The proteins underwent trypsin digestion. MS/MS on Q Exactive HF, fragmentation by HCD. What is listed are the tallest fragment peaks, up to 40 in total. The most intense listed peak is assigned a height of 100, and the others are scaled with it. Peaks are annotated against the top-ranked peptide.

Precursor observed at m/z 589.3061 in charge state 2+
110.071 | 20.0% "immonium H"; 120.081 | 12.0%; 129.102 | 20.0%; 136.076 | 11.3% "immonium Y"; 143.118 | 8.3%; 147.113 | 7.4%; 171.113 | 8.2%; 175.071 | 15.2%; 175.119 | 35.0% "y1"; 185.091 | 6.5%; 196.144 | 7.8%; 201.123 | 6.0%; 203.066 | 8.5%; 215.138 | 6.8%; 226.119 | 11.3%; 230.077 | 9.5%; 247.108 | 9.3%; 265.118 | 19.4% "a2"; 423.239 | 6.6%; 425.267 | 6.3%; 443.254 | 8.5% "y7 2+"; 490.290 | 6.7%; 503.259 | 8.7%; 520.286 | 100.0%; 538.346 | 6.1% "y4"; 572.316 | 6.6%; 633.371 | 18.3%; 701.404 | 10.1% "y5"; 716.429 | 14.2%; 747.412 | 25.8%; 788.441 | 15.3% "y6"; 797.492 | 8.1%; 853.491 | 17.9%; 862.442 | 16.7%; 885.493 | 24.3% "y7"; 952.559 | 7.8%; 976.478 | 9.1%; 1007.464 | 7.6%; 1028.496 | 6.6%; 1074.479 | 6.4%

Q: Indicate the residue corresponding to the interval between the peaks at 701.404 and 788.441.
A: The gap comes to 87.037. The residue that fits is serine (S), residue mass 87.032.

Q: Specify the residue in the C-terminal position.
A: R, arginine.

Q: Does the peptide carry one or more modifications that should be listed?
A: No, nothing to report.

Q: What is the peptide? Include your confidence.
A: EYPSYLHIR, 0.99
Probable second peptide in the scan: DSNDNLPTFR, 2+, precursor 589.77. Ions: 203.07: b2 | 520.29: y4 | 633.37: y5 | 747.41: y6 | 862.44: y7 | 976.48: y8